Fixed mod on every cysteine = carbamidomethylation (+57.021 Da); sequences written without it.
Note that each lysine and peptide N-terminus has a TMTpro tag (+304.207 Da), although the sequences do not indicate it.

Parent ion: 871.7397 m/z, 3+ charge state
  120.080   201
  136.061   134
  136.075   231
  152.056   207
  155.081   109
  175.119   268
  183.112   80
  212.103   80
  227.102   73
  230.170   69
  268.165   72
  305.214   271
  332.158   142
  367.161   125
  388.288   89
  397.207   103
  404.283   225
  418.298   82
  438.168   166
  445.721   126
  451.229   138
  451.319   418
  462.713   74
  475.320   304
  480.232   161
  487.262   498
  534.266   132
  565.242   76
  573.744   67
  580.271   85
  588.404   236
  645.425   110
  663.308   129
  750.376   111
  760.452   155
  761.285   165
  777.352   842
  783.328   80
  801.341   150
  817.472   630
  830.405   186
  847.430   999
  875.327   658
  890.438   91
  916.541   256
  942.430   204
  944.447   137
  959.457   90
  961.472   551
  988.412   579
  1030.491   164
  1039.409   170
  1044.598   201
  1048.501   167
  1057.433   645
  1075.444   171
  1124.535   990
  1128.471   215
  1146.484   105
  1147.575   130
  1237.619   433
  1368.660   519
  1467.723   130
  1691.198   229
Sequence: S(ph)CENLSAVMLYNPGLEFER
Assignment confidence: confident
Modifications: phosphorylation on S1
Calculated monoisotopic mass: 2612.1977 Da
Mass error: -0.2 ppm
Intensity explained: 62%
Cleavages seen: 14 of 18
Neutral mass: 2612.197 Da
Assigned peaks: 175.119 (y1 +R), 451.229 (y3 +FE), 580.271 (y4 +E), 750.376 (y6 +GL), 847.430 (y7 +P), 961.472 (y8 +N), 1124.535 (y9 +Y), 1237.619 (y10 +L), 1368.660 (y11 +M), 1467.723 (y12 +V), 761.285 (b3 +S(ph)CE), 875.327 (b4 +N), 988.412 (b5 +L), 1075.444 (b6 +S), 1146.484 (b7 +A), 830.405 (y7-NH3), 944.447 (y8-NH3), 534.266 (b2-H3PO4), 663.308 (b3-H3PO4), 777.352 (b4-H3PO4), 890.438 (b5-H3PO4), 1057.433 (b6-H2O), 1048.501 (b7-H3PO4), 1128.471 (b7-H2O), 1147.575 (b8-H3PO4), 155.081 (internal-PG), 212.103 (internal-NP), 268.165 (internal-PGL), 397.207 (internal-PGLE), 120.080 (imm. F), 136.075 (imm. Y), 305.214 (whole tag)

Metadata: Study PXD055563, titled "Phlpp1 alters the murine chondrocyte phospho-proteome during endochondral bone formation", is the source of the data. The sample was taken from Mus musculus. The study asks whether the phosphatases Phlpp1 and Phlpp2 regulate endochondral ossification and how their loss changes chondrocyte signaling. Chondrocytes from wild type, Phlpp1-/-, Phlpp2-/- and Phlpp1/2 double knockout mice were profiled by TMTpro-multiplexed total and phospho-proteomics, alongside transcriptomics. Experimental condition: material: chondrocytes; extract: phosphopeptide enriched (Fe-NTA); fraction: 07. Digested with trypsin. The instrument used was Orbitrap Fusion Lumos.